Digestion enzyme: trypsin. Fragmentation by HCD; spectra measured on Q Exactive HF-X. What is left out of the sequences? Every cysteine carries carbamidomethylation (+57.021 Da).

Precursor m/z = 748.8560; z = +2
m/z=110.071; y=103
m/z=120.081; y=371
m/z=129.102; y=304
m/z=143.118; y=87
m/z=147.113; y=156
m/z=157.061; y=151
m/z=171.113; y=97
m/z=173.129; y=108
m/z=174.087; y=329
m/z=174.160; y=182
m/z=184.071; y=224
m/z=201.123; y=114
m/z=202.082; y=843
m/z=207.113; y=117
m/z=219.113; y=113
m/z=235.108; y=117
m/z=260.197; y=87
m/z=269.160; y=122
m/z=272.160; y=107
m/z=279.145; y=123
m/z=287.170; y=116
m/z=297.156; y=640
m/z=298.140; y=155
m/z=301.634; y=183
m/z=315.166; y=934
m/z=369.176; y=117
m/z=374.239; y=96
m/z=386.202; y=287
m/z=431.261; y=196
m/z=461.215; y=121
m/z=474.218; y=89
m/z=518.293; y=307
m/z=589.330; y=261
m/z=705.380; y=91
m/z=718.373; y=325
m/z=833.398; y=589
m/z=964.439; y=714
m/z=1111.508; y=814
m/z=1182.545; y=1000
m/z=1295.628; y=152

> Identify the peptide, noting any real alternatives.
  NSIAFMDEASGNLK, 99%

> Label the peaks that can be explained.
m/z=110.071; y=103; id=?
m/z=120.081; y=371; id=imm F
m/z=129.102; y=304; id=y1-18
m/z=143.118; y=87; id=?
m/z=147.113; y=156; id=y1
m/z=157.061; y=151; id=?
m/z=171.113; y=97; id=?
m/z=173.129; y=108; id=int(SI-28)
m/z=174.087; y=329; id=a2
m/z=174.160; y=182; id=?
m/z=184.071; y=224; id=b2-18
m/z=201.123; y=114; id=int(SI)
m/z=202.082; y=843; id=b2
m/z=207.113; y=117; id=?
m/z=219.113; y=113; id=int(AF)
m/z=235.108; y=117; id=?
m/z=260.197; y=87; id=y2
m/z=269.160; y=122; id=?
m/z=272.160; y=107; id=int(SIA)
m/z=279.145; y=123; id=?
m/z=287.170; y=116; id=a3
m/z=297.156; y=640; id=b3-18
m/z=298.140; y=155; id=b3-17
m/z=301.634; y=183; id=?
m/z=315.166; y=934; id=b3
m/z=369.176; y=117; id=b4-17
m/z=374.239; y=96; id=y3
m/z=386.202; y=287; id=b4
m/z=431.261; y=196; id=y4
m/z=461.215; y=121; id=?
m/z=474.218; y=89; id=?
m/z=518.293; y=307; id=y5
m/z=589.330; y=261; id=y6
m/z=705.380; y=91; id=?
m/z=718.373; y=325; id=y7
m/z=833.398; y=589; id=y8
m/z=964.439; y=714; id=y9
m/z=1111.508; y=814; id=y10
m/z=1182.545; y=1000; id=y11
m/z=1295.628; y=152; id=y12

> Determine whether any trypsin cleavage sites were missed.
No.

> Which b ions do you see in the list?
b2, b3 and b4.

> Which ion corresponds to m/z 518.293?
m/z 518.293 is y5: the last 5 residues (SGNLK), charge 1+.

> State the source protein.
Collagen alpha-1(II) chain (col2a1, Q91717), residues 1394 to 1407; it is shared, with other genes numbering 5.